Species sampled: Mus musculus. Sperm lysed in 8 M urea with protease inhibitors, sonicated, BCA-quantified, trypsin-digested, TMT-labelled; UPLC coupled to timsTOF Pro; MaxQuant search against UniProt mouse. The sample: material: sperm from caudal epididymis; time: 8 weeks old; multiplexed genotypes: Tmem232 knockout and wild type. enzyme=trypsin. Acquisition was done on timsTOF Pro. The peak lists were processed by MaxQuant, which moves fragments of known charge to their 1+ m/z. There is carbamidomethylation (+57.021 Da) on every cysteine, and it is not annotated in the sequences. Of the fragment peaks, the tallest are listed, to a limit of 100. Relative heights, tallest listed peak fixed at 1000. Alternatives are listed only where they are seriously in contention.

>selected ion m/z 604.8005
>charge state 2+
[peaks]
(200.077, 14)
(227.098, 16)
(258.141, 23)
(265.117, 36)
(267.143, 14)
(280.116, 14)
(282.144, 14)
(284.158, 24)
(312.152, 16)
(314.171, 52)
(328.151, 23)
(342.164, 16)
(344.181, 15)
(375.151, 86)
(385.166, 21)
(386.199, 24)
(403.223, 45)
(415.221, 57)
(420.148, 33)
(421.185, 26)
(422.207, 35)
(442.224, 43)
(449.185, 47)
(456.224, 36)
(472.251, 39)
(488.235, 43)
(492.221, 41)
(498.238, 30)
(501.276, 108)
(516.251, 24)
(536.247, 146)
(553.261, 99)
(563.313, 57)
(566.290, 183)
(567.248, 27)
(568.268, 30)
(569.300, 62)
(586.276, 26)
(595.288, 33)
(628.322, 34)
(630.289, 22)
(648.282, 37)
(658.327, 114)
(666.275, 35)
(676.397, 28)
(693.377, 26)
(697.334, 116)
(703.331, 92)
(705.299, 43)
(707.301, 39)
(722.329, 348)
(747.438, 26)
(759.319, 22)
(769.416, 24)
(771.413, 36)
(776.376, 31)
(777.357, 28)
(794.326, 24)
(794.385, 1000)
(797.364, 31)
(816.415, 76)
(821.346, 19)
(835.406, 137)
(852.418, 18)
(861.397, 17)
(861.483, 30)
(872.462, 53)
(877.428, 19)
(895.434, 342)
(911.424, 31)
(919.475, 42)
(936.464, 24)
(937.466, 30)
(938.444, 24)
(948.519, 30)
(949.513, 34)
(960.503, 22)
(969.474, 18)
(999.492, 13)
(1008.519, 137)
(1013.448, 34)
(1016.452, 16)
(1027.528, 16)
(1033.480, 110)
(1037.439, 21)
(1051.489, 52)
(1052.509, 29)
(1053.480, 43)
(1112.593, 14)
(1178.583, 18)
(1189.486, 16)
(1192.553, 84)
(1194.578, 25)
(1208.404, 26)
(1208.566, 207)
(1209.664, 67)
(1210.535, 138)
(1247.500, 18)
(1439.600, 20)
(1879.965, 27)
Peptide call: AEITPMYGAQK
Assignment confidence: secure, 99%
Alternatives: none found
Modifications: none
Elemental formula: C53H85N13O17S
Explained intensity: 35%
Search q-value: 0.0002
Organism: Mus musculus
Precursor neutral mass: 1207.586 Da
Residues whose order the peaks leave open: A1-E2, Y7-K11
Peak identities:
794.385	y7
895.434	y8
566.290	y5
1008.519	y9
697.334	y6
415.221	b4
314.171	b3
449.185	internal-PMYG
648.282	internal-PMYGAQ
777.357	y7-NH3
386.199	y4-NH3
258.141	y2-NH3
877.428	y8-H2O
344.181	internal-EIT